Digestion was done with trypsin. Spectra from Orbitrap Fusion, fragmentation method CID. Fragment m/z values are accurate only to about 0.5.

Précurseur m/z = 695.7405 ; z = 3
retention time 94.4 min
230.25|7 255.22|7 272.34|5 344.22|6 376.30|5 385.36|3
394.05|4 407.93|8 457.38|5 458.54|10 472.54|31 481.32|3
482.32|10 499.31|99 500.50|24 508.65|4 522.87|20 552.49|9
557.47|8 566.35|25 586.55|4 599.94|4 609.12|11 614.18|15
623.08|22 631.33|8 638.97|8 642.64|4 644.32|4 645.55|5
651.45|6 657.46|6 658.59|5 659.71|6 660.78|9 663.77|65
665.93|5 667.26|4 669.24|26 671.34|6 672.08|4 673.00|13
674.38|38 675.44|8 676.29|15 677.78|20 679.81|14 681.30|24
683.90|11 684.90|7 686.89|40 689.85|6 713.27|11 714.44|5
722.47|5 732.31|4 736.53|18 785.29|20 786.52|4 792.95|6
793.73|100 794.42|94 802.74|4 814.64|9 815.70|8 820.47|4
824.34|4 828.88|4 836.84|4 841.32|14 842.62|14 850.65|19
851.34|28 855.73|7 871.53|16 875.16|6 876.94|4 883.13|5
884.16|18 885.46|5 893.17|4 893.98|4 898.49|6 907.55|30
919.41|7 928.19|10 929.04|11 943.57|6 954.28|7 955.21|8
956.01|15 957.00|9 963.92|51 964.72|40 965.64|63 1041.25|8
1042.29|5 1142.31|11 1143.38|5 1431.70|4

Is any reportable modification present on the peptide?
Yes, report a TMT 6/10/11-plex tag on the N-terminus and a TMT 6/10/11-plex tag on K3.

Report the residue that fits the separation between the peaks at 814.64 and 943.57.
gap=128.93; residue=glutamate (E); residue mass=129.04

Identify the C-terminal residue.
Arginine [R].

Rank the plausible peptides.
(+229.16)-NLK(+229.16)ETSLQVDNLPR (very strong)

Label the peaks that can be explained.
b(10)++ = 793.73, y(4) = 499.31, b(8)++ = 686.89, b(4)++ = 472.54, b(12)++ = 907.55, b(11)++ = 851.34, b(6)++ = 566.35, y(4) iso1 = 500.50, b(7)++ = 623.08, b(5)++ = 522.87, b(9)++ = 736.53, y(13)++ = 871.53, y(5) = 614.18, b(13)++ = 956.01, y(7) = 841.32, y(6) = 713.27, y(4)-NH3 = 482.32, b(3) = 814.64, b(1) = 344.22, b(4) = 943.57, y(2) = 272.34, b(2) = 457.38, y(6) iso1 = 714.44, y(3) = 385.36, y(4)-H2O = 481.32